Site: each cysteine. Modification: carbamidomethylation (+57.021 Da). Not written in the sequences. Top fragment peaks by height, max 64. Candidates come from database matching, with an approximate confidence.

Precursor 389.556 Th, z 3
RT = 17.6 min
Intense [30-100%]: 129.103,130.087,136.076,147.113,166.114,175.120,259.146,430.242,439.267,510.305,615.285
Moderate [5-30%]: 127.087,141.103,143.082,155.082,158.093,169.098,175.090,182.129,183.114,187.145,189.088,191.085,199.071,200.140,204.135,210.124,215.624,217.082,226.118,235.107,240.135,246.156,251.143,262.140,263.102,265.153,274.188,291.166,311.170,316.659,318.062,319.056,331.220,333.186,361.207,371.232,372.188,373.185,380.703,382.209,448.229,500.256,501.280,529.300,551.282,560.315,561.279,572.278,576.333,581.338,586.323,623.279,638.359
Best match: KPAAAAAGPAVDK [98%]
Formula: C51H87N15O16 | Explained intensity: 27% | Bonds covered: 7 of 12 | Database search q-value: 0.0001 | Source protein: Ferrochelatase (CHLRE_07g339750v5, A0A2K3DKI3) | Residues: 75-87 | Observed mass: 1165.646 Da
Assignments:
ion	m/z
y1-H2O	129.103
y1-NH3	130.087
y1	147.113
internal AGP	226.118
internal PAA	240.135
y2	262.140
y5++	265.153
b8-NH3++	311.170
y3	361.207
internal PAAAA	382.209
b5	439.267
b6	510.305
y5	529.300
b7	581.338
y6	586.323
b8	638.359

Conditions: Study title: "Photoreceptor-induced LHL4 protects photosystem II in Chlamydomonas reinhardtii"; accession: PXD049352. The sample comes from Chlamydomonas reinhardtii. Mildly lysed cells crosslinked with DMTMM, thylakoids purified and separated by BN-PAGE; LHL4 bands excised, re-crosslinked, in-gel digested; 180 min LC gradient, Orbitrap Exploris 480, stepped HCD, charge 3-8. enzyme=trypsin. Which instrument? Orbitrap Exploris 480.